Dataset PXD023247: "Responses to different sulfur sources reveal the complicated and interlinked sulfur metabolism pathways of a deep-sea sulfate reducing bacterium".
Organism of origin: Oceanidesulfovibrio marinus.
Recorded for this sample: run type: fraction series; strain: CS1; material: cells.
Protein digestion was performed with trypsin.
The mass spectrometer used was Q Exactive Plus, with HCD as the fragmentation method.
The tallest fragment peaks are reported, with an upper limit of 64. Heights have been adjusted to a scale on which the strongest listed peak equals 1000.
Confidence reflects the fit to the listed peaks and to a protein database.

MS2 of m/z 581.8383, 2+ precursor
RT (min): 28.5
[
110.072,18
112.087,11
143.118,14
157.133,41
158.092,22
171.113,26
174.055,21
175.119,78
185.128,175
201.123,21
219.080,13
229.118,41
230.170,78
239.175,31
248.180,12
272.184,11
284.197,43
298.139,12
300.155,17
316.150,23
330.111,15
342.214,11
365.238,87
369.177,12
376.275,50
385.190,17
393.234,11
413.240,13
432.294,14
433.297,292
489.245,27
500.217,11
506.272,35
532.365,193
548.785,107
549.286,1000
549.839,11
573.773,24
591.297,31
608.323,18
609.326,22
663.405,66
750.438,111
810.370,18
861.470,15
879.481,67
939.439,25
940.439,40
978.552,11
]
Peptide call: IAVESMVGK(tmt), probability 99%
Matched intensity: 39%
Cleavages seen: 7 of 8
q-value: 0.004
Neutral mass: 1161.662 Da
Matched peaks:
* 433.297 = y2+
* 532.365 = y3+
* 185.128 = b2+
* 750.438 = y5+
* 230.170 = intact tag
* 879.481 = y6+
* 663.405 = y4+
* 376.275 = y1+
* 284.197 = b3+
* 157.133 = a2+
* 316.150 = internal-VES
* 300.155 = internal-AVE
* 861.470 = y6-H2O+
* 413.240 = b4+
* 298.139 = internal-VES-H2O
* 978.552 = y7+